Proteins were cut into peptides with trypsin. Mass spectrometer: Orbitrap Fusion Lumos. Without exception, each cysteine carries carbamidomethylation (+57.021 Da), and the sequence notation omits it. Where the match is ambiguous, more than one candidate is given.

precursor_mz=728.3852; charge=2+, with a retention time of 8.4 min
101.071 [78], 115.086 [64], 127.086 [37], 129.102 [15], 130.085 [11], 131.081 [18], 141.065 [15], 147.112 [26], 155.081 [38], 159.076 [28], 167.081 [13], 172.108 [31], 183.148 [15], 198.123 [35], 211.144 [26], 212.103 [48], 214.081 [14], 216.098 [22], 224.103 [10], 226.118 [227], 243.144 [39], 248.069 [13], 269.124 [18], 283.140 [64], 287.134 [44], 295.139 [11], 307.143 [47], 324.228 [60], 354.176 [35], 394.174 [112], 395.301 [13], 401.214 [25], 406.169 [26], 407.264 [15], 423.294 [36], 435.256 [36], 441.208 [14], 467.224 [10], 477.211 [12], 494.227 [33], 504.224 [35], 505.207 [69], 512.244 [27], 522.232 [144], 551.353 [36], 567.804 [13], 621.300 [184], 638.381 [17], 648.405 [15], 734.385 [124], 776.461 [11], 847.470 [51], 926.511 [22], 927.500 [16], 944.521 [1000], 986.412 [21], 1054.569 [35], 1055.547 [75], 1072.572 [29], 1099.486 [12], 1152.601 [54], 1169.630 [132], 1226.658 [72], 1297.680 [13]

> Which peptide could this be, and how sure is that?
1. ASAGPQPLLVQSCK: confident

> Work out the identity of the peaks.
y8 (944.521); internal-PQ (226.118); y5 (621.300); y4 (522.232); y10 (1169.630); y6 (734.385); y3 (394.174); Imm-Q (101.071); y9-NH3 (1055.547); y11 (1226.658); y4-NH3 (505.207); internal-GPQ (283.140); internal-PLL (324.228); y10-NH3 (1152.601); y7 (847.470); b3-H2O (212.103); y2 (307.143); b4 (287.134); internal-GP (155.081); internal-GP-CO (127.086); internal-PLLV (423.294); internal-PLLVQ (551.353); y4-H2O (504.224); internal-AGPQ (354.176); y9-H2O (1054.569); internal-PQ-CO (198.123); y9 (1072.572); b2 (159.076); b6 (512.244); y1 (147.112); internal-PL (211.144); y8-H2O (926.511); internal-QS (216.098); b4-H2O (269.124); a2 (131.081); internal-PLLVQS (638.381); y8-NH3 (927.500); internal-PL-CO (183.148); y1-H2O (129.102); b2-H2O (141.065); internal-PQPLLV (648.405); internal-SC (248.069); y12 (1297.680); y1-NH3 (130.085)

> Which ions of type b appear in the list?
b2, b4 and b6.

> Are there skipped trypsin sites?
Count: 0.